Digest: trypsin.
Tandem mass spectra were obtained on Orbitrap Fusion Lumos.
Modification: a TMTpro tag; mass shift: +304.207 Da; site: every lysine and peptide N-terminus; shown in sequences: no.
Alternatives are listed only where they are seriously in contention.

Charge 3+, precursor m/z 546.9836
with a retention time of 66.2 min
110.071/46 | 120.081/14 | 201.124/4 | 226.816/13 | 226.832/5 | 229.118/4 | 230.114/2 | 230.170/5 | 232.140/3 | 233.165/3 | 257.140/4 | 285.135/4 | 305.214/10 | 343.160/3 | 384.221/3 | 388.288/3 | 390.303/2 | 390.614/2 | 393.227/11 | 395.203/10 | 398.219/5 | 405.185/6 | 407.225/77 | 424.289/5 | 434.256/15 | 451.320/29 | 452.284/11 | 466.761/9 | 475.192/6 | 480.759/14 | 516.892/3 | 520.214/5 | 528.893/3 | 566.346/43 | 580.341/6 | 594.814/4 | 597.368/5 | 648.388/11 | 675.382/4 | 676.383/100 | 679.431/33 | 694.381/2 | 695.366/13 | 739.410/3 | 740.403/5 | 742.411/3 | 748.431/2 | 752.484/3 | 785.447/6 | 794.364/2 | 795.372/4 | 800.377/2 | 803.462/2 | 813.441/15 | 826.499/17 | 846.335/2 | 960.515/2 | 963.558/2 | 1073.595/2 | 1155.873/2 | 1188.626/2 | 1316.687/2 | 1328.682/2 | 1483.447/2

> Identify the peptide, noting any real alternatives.
1. ELEHFIDK (very high, 99%)

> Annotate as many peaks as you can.
110.071 (Imm-H) | 120.081 (Imm-F) | 201.124 (int ID-CO) | 229.118 (int ID) | 257.140 (int HF-CO) | 285.135 (int HF) | 305.214 (intact tag) | 398.219 (b4-H2O^2) | 407.225 (b4^2) | 434.256 (b1) | 451.320 (y1) | 480.759 (b5^2) | 566.346 (y2) | 594.814 (b7^2) | 648.388 (a3) | 676.383 (b3) | 679.431 (y3) | 785.447 (a4) | 813.441 (b4) | 826.499 (y4) | 960.515 (b5) | 963.558 (y5) | 1073.595 (b6) | 1188.626 (b7)

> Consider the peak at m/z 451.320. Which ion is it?
The peak at m/z 451.320 is assigned to y1, which represents the last residue (K), charge 1+.

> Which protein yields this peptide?
LPS export ABC transporter permease LptG (Bd2760, Q6MJL5), residues 251 to 258.

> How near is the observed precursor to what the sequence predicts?
The theoretical m/z is 546.9831, which gives an error of +1.0 ppm.